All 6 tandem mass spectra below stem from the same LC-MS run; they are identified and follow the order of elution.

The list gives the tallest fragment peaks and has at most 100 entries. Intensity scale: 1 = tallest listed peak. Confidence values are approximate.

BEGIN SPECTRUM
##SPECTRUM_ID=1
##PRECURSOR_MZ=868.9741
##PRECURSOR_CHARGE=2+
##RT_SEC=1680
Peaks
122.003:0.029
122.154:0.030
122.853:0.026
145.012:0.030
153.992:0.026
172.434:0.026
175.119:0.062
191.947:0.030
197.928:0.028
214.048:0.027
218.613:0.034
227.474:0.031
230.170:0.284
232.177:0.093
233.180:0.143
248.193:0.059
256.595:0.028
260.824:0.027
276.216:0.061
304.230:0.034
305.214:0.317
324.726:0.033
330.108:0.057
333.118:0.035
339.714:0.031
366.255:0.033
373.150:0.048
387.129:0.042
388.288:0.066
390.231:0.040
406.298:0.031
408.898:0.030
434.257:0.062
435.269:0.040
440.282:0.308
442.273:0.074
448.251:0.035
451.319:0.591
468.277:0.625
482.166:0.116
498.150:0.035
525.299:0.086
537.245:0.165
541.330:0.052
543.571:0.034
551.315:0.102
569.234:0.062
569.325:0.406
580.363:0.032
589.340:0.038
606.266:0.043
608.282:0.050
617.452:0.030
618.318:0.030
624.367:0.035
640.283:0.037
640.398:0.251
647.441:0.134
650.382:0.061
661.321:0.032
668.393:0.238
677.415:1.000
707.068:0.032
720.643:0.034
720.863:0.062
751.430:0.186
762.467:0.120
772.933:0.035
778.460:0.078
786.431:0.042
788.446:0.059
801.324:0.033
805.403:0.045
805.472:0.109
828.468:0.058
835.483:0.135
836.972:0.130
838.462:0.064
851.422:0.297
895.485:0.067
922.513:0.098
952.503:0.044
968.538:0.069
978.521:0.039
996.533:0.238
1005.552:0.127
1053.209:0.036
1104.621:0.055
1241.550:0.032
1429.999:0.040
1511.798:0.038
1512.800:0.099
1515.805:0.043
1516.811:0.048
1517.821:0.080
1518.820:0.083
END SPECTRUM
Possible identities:
* [+304.2071]-YTVM[+15.9949]SGTPEK[+304.2071] - firm
Modified residues: a TMTpro tag on the N-terminus, oxidation on M4 and a TMTpro tag on K10; Elemental formula: C64[13C]14H127N13[15N]4O24S; Explained intensity: 55%; Bonds covered: 9 of 9
Fragment matches:
677.415: y3
468.277: b1
451.319: y1
569.325: b2
305.214: whole tag
440.282: a1
640.398: a3
668.393: b3
996.533: b7-CH4SO
751.430: b4-CH4SO
835.483: y5
836.972: p-CH4SO 2+
1005.552: y7-CH4SO
551.315: b2-H2O
922.513: y6
778.460: y4
895.485: b6-CH4SO
838.462: b5-CH4SO
650.382: b3-H2O
1104.621: y8-CH4SO
541.330: a2
580.363: y2

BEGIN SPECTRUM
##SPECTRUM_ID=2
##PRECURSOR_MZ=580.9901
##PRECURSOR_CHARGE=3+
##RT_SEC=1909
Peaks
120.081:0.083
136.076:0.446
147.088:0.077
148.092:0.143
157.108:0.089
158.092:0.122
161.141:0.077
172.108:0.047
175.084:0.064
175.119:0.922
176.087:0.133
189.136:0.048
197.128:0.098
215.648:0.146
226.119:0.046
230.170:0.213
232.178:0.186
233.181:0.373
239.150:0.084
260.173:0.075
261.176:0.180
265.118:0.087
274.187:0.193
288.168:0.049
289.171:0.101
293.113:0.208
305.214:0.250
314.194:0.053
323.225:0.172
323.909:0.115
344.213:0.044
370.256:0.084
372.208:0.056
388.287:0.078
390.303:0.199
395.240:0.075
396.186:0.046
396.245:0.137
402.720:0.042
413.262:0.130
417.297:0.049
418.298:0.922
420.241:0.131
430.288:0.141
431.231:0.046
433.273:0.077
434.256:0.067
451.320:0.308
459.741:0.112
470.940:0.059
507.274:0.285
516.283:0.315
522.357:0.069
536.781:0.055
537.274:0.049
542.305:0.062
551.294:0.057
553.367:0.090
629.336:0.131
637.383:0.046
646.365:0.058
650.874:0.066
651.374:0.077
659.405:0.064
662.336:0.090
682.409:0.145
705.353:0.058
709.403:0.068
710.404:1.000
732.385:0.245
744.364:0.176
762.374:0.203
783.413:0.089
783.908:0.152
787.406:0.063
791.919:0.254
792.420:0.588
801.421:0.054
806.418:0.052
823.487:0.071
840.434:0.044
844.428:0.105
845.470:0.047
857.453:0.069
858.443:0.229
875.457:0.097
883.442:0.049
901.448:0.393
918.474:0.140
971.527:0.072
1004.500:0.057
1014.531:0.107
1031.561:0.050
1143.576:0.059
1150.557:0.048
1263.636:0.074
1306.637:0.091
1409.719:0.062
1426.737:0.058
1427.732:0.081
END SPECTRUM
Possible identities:
* [+304.2071]-LYEIGGGTSEVRR - firm
Modified residues: a TMTpro tag on the N-terminus; Elemental formula: C69[13C]7H126N20[15N]2O24; Explained intensity: 50%; Bonds covered: 8 of 12; Protein: Isovaleryl-CoA dehydrogenase, mitochondrial (Ivd, P12007); Organism: Rattus norvegicus
Fragment matches:
710.404: b3
175.119: y1
418.298: b1
136.076: imm(Y)
901.448: y9-NH3
516.283: y10 2+
507.274: y10-H2O 2+
305.214: whole tag
293.113: int YE
390.303: a1
215.648: y3 2+
682.409: a3
430.288: y3
918.474: y9
629.336: y5-NH3
413.262: y3-NH3
158.092: y1-NH3
459.741: y9 2+
1014.531: y10-NH3
844.428: y8-NH3
1306.637: y12-NH3
553.367: a2
662.336: y12 2+
157.108: y1-H2O
265.118: int YE-CO
823.487: b4
787.406: y7-NH3
542.305: y4-NH3
1143.576: y11-NH3
646.365: y5
314.194: y2-NH3
1031.561: y10
431.231: y8 2+
402.720: y7 2+

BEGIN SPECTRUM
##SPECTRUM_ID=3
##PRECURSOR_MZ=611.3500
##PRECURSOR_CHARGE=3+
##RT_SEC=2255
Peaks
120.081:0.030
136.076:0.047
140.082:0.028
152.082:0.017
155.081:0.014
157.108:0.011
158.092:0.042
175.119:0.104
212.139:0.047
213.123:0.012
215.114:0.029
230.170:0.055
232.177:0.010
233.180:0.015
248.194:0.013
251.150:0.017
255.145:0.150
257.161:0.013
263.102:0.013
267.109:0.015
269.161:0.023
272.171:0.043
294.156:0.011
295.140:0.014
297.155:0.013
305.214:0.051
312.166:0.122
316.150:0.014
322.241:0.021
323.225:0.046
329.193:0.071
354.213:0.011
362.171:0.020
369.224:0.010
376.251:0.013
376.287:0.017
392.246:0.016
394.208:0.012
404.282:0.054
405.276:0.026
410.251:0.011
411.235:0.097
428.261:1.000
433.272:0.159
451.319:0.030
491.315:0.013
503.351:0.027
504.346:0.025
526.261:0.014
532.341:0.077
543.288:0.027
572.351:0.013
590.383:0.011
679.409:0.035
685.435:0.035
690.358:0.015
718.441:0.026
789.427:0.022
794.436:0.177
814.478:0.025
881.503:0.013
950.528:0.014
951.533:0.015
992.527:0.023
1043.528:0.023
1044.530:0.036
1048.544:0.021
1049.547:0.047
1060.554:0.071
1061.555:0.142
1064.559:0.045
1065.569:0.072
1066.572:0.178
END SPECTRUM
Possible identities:
* [+304.2071]-VVSQYHELVVQAR - good
Modified residues: a TMTpro tag on the N-terminus; Elemental formula: C76[13C]7H135N21[15N]2O23; Explained intensity: 13%; Bonds covered: 9 of 12; Protein: MICOS complex subunit Mic60 (Immt, Q3KR86); Organism: Rattus norvegicus
Fragment matches:
175.119: y1
404.282: b1
305.214: whole tag
136.076: imm(Y)
158.092: y1-NH3
685.435: y6
503.351: b2
718.441: b4
814.478: y7
376.287: a1
951.533: y8
881.503: b5
572.351: y5
157.108: y1-H2O
590.383: b3

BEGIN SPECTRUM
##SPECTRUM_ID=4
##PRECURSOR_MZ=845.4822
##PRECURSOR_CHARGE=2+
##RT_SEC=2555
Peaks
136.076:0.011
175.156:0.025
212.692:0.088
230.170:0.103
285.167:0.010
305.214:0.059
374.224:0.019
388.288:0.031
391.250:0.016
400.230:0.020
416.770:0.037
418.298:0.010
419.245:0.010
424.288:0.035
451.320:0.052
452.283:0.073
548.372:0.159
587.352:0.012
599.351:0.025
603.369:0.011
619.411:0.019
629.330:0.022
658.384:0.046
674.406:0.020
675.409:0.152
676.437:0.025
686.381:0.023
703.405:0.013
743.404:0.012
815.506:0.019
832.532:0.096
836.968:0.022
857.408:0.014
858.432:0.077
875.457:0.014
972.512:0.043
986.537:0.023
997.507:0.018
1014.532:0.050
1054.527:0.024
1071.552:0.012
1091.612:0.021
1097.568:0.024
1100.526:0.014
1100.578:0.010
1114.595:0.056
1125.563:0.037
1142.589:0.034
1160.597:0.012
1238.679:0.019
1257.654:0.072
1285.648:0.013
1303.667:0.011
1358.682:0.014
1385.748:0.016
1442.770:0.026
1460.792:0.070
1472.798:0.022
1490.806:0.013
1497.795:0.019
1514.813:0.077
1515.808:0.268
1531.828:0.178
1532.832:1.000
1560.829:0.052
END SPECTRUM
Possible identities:
* [+304.2071]-FFSGDRGAPK[+304.2071] - firm
Modified residues: a TMTpro tag on the N-terminus and a TMTpro tag on K10; Elemental formula: C65[13C]14H122N16[15N]4O20; Explained intensity: 30%; Bonds covered: 9 of 9; Protein: Myelin basic protein (Mbp, P02688); Organism: Rattus norvegicus
Fragment matches:
548.372: y2
832.532: y5
858.432: b5
452.283: b1
305.214: whole tag
1114.595: a8
451.320: y1
1014.532: b6
658.384: a3
1125.563: b8-NH3
416.770: y5 2+
424.288: a1
1142.589: b8
676.437: y4
599.351: b2
1054.527: b7-NH3
986.537: a6
686.381: b3
836.968: p-NH3 2+
1091.612: y8
1238.679: y9
815.506: y5-NH3
619.411: y3
997.507: b6-NH3
1071.552: b7
743.404: b4
285.167: int RGA

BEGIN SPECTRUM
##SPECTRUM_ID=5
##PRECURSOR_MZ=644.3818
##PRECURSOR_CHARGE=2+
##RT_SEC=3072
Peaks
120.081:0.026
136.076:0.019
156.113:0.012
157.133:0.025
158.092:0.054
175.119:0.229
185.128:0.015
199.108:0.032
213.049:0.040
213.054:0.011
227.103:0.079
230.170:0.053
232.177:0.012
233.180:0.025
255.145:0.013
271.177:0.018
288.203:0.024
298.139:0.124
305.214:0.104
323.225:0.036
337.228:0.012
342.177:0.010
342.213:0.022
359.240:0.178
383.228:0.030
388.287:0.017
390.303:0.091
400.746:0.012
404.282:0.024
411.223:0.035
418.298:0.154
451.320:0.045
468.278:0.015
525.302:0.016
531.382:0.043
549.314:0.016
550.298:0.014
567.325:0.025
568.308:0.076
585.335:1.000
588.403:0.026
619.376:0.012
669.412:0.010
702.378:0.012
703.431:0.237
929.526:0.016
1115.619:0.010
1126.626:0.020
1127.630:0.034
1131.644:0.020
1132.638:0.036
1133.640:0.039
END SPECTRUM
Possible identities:
* [+304.2071]-ILGDPEALR - firm
Modified residues: a TMTpro tag on the N-terminus; Elemental formula: C51[13C]7H99N13[15N]2O17; Explained intensity: 80%; Bonds covered: 7 of 8; Protein: Transforming growth factor-beta-induced protein ig-h3 (Tgfbi, D4A8G5); Organism: Rattus norvegicus
Fragment matches:
585.335: y5
703.431: b4
175.119: y1
359.240: y3
418.298: b1
298.139: int PEA
305.214: whole tag
390.303: a1
227.103: int PE
568.308: y5-NH3
158.092: y1-NH3
531.382: b2
411.223: int PEAL
199.108: int PE-CO
588.403: b3
567.325: y5-H2O
157.133: int AL-CO
288.203: y2
342.213: y3-NH3
271.177: y2-NH3
929.526: b6
185.128: int AL

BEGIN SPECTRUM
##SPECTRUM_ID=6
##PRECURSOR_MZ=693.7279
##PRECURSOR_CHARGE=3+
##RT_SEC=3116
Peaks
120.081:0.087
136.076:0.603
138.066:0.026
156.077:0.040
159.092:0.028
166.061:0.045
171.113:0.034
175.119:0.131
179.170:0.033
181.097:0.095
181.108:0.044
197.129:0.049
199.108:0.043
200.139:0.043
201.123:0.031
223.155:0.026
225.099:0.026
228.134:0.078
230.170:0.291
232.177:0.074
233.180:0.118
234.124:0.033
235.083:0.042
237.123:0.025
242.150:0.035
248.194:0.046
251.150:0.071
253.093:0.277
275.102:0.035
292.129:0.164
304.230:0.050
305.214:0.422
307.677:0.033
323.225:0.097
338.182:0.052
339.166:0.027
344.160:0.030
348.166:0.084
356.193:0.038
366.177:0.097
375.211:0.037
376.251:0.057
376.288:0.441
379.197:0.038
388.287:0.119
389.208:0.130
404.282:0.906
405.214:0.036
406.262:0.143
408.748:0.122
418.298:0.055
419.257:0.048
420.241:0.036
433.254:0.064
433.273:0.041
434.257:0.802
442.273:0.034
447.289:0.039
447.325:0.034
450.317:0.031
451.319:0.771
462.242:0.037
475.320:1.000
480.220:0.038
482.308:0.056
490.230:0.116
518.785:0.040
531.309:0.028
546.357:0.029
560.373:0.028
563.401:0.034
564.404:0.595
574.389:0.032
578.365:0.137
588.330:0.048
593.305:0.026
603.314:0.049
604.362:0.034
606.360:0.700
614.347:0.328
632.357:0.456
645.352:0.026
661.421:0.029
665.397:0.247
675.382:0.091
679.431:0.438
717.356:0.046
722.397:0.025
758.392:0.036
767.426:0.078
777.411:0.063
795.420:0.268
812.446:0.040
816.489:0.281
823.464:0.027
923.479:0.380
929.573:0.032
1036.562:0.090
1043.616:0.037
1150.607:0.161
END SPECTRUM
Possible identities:
* [+304.2071]-EPTYQLNIHDIK[+304.2071] - firm
Modified residues: a TMTpro tag on the N-terminus and a TMTpro tag on K12; Elemental formula: C82[13C]14H153N19[15N]4O27; Explained intensity: 55%; Bonds covered: 11 of 11; Protein: E3 ubiquitin-protein ligase UBR4 (Ubr4, Q2TL32); Organism: Rattus norvegicus
Fragment matches:
434.257: b1
451.319: y1
136.076: imm(Y)
564.404: y2
632.357: b3
679.431: y3
305.214: whole tag
923.479: b5
614.347: b3-H2O
816.489: y4
253.093: int HD
795.420: b4
292.129: int YQ
1150.607: b7
406.262: a1
408.748: y4 2+
490.230: int PTYQ
366.177: int IHD
181.097: int PT-H2O
1036.562: b6
767.426: a4
228.134: int LN
251.150: int IH
777.411: b4-H2O
603.314: int PTYQL
717.356: int PTYQLN
200.139: int LN-CO
199.108: int PT
356.193: int QLN
480.220: int NIHD
1043.616: y6
405.214: int YQL
758.392: b10 2+
242.150: int QL
171.113: int PT-CO
604.362: a3
929.573: y5
661.421: y3-H2O
531.309: b2
823.464: y11 2+
223.155: int IH-CO
225.099: int HD-CO

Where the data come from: The specimen is from Rattus norvegicus. Recorded for this sample: material: whole brain. Digestion was done with trypsin. Instrument and fragmentation method: Orbitrap Fusion, HCD.